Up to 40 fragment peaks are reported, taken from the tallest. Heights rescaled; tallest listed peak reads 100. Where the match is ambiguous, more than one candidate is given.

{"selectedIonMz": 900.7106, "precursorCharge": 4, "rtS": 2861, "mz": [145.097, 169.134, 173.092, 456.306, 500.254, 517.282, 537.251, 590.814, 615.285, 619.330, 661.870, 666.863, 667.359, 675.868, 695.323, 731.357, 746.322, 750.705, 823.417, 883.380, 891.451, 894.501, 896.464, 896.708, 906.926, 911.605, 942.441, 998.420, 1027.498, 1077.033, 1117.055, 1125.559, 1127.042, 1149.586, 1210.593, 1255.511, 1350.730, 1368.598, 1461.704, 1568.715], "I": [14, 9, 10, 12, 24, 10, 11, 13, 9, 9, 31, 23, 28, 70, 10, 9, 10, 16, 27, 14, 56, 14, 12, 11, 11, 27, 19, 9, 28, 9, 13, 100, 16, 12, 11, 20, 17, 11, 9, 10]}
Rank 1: QRHDASKPLFGLPVGIAMLSLIEQDHMDGGPNR (98%)
Modifications: none
Monoisotopic mass: 3598.8137 Da
Matched intensity: 67%
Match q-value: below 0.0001
Protein: GreA/GreB family elongation factor (Amuc_0531, B2UNZ9)
Location: 350-382
Organism: Akkermansia muciniphila
Measured neutral mass: 3598.813 Da
Order not fixed by the main ion series: Q1-D4, A5-S6, P8-L9, G15-I16, M18-L19, S20-L21, E23-Q24, G29-R33
Annotated peaks: 500.254 -> y5, 517.282 -> b9++, 537.251 -> b4, 590.814 -> b10++, 615.285 -> y6, 619.330 -> b11++, 666.863 -> b12-H2O++, 667.359 -> b12-NH3++, 675.868 -> b12++, 695.323 -> b6, 746.322 -> y7, 750.705 -> y21+++, 823.417 -> b7, 883.380 -> y8, 894.501 -> b17++, 906.926 -> y16++, 942.441 -> y17++, 998.420 -> y9, 1027.498 -> y19++, 1077.033 -> y20++, 1125.559 -> y21++, 1255.511 -> y11, 1350.730 -> b12, 1368.598 -> y12, 1568.715 -> y14

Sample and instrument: The sample derives from Akkermansia muciniphila ATCC BAA-835. Sample details: strain: MucT (ATCC BAA-835); material: cells; medium: basal medium; treatment: vehicle control; time: 21 h. The peptides result from digestion with trypsin. Mass spectrometer: Orbitrap Exploris 480. Fragmentation method: HCD.